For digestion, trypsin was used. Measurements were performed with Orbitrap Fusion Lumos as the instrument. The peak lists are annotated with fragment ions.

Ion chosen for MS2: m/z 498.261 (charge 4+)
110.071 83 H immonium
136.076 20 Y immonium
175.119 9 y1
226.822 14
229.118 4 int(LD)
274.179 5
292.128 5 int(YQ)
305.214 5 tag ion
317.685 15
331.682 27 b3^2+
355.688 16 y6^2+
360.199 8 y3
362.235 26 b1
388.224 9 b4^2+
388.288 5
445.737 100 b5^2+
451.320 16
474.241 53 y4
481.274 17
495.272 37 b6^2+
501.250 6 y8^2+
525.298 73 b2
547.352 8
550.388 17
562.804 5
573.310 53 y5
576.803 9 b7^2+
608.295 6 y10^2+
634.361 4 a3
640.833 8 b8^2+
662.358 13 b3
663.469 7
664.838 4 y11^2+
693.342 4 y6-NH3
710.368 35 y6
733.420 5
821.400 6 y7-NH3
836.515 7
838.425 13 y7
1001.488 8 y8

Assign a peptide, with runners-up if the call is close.
(tmtpro)-GYHLDVYQHVNNAR 99%

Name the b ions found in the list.
b1, b2, b3, b4, b5, b6, b7 and b8.